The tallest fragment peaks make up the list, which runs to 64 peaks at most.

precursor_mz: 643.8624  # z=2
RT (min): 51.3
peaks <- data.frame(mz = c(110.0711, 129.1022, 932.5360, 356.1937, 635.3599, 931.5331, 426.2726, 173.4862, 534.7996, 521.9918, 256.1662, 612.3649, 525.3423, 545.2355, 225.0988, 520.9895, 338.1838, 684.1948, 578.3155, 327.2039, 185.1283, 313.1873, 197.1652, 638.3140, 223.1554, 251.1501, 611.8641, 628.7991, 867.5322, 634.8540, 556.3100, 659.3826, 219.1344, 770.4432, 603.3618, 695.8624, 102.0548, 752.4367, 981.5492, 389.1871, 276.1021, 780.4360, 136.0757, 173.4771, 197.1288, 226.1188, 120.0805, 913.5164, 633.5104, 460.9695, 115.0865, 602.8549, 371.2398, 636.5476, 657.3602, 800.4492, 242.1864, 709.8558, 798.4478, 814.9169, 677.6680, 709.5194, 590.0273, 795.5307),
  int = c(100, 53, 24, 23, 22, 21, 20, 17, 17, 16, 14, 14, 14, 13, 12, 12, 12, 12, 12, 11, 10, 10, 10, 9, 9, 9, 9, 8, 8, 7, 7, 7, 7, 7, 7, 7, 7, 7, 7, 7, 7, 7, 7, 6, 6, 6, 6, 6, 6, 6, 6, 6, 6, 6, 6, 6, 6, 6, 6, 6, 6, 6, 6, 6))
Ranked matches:
1. KLM(ox)QITSLHSL [confident, 99%]
Modifications: oxidation on M3 | Chemical formula: C56H99N15O17S | Bonds covered: 7 of 10 | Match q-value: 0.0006 | Protein: GMP synthase [glutamine-hydrolyzing] (GMPS, P49915) | Location: 497-507 | Neutral mass: 1285.710 Da
Explained peaks: imm H 110.0711 | y2 219.1344 | b2 242.1864 | y3-H2O 338.1838 | y3 356.1937 | internal LM(ox)Q 389.1871 | b9²⁺ 534.7996 | y5 556.3100 | b10²⁺ 578.3155 | prec-CH4SO²⁺ 611.8641 | prec-H2O²⁺ 634.8540 | y6 657.3602 | y7-H2O 752.4367 | y7 770.4432 | b8-CH4SO 867.5322 | b8-H2O 913.5164 | b8 931.5331 | b8 isotope 932.5360

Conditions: Organism(s): Homo sapiens. Sample conditions: run type: fraction series; strain: SK-N-MC expressing HLA-A*02:01; material: cells; health: Ewing sarcoma; treatment: interferon gamma; dose: 100 IU/mL; time: 24 h; extract: HLA class I peptides (bb7.2 immunoprecipitation); fraction: 4. Sample preparation did not include digestion with a protease. Acquisition details: instrument Orbitrap Fusion, fragmentation HCD.